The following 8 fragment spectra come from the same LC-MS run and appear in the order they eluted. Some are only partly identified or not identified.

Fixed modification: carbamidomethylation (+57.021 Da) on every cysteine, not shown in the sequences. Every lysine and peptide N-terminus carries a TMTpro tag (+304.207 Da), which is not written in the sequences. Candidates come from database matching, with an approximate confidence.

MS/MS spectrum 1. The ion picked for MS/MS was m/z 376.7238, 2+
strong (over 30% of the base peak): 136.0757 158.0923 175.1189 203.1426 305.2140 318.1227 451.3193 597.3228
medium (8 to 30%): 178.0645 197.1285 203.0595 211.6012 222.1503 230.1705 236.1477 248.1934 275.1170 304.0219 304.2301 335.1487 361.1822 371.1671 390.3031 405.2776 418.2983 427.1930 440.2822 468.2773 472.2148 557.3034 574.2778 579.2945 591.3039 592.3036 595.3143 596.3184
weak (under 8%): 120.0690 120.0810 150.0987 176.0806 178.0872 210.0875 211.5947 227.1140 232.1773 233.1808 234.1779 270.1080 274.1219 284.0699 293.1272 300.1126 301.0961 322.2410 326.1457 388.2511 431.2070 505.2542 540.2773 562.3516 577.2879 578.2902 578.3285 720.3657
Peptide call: unknown
Neutral mass: 751.433 Da

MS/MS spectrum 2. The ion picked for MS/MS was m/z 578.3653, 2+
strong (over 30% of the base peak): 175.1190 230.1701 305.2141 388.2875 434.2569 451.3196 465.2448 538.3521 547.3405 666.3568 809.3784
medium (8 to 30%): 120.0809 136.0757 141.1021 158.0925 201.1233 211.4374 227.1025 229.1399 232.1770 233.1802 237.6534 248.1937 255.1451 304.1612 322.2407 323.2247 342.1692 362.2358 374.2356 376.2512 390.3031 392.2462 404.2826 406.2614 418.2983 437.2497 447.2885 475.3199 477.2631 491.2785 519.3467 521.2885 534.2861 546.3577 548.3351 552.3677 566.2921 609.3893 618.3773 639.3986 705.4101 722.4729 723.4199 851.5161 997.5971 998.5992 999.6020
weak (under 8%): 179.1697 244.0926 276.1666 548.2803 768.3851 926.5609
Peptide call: EIAILHR
Confidence: long shot
Neutral mass: 1154.716 Da
Fragment assignments: y1-NH3 = 158.0925; y1 = 175.1190; intact tag = 305.2141; a1 = 406.2614; b1 = 434.2569; a2 = 519.3467; y4 = 538.3521; b2 = 547.3405; y5 = 609.3893; b3 = 618.3773; y6 = 722.4729

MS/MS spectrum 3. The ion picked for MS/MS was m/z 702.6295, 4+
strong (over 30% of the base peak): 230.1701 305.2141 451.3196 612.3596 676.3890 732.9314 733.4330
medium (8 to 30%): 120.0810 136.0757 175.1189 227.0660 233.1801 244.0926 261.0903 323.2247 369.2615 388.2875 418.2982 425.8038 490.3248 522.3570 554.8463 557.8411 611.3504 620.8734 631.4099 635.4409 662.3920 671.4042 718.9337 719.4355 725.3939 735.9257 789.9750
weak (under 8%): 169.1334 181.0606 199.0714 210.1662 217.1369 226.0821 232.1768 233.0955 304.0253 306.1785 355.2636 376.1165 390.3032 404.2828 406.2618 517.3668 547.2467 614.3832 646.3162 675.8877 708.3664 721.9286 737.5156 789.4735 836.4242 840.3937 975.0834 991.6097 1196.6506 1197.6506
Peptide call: no peptide assigned
Neutral mass: 2806.489 Da

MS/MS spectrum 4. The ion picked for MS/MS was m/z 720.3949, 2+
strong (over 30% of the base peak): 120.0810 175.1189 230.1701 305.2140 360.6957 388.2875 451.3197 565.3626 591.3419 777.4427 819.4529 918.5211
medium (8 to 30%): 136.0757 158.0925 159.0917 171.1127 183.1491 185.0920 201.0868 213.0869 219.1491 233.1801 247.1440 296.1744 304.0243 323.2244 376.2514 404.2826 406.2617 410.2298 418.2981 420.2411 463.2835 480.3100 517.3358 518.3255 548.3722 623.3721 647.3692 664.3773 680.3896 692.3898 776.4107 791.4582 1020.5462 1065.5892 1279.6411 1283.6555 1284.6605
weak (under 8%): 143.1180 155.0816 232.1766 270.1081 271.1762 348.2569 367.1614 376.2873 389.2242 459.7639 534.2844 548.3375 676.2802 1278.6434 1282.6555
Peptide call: DNLEFSAALR
Confidence: toss-up
Neutral mass: 1438.775 Da
Fragment assignments: Imm-F = 120.0810; y1-NH3 = 158.0925; y1 = 175.1189; y2-NH3 = 271.1762; intact tag = 305.2140; b1 = 420.2411; b2 = 534.2844; b3 = 647.3692; y6 = 664.3773; b4 = 776.4107; y9 = 1020.5462

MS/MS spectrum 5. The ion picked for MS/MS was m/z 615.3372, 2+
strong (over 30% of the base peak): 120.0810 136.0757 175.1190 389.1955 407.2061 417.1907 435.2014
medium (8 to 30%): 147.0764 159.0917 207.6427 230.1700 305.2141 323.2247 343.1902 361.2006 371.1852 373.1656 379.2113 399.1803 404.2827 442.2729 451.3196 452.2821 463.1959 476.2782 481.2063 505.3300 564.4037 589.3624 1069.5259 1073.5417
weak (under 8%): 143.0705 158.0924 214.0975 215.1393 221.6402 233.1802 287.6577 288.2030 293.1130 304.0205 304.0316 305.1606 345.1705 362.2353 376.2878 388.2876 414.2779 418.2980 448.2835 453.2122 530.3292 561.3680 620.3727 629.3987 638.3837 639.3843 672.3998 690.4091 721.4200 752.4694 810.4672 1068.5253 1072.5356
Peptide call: no reliable match
Neutral mass: 1228.660 Da

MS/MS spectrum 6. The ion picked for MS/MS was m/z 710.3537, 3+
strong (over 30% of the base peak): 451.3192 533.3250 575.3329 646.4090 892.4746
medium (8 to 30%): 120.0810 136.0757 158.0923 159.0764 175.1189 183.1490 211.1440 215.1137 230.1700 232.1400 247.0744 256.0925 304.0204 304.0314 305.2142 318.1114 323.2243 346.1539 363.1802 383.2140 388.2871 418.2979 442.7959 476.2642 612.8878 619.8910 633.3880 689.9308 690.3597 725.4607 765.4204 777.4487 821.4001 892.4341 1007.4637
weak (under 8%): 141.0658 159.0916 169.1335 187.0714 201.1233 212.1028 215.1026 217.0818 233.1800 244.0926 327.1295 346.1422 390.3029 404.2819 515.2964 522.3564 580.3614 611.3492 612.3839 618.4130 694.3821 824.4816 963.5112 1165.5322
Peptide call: none found
Neutral mass: 2128.039 Da

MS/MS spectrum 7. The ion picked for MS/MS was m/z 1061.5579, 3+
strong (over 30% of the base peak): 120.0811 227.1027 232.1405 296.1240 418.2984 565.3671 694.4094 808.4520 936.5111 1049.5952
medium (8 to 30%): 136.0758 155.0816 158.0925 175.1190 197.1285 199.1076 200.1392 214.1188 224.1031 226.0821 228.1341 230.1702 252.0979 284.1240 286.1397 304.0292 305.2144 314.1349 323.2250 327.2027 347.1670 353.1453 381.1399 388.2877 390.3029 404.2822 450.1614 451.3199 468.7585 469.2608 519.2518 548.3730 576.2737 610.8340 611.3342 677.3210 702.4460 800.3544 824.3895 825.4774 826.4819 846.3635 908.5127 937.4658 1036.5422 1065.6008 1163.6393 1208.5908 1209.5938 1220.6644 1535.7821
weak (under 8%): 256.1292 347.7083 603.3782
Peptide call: unknown
Neutral mass: 3181.652 Da

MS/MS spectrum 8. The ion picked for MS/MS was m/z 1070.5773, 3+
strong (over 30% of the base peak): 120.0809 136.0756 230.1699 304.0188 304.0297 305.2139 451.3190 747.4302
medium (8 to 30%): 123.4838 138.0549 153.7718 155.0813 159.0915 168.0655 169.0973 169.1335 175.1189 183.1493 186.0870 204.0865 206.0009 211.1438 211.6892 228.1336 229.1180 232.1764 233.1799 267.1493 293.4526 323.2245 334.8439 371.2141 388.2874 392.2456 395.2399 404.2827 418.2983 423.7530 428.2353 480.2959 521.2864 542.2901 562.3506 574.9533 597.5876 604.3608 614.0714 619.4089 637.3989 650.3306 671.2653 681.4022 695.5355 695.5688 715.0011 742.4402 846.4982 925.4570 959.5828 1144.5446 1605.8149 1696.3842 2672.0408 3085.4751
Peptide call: not identified
Neutral mass: 3208.710 Da

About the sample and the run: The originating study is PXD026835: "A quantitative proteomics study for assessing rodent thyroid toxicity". Sample from Rattus norvegicus. Sample conditions: strain: Wistar (RjHan:WI), male; material: liver; fraction: 2. The protein sample was treated with trypsin for digestion. How were the spectra acquired? On Q Exactive HF, using HCD.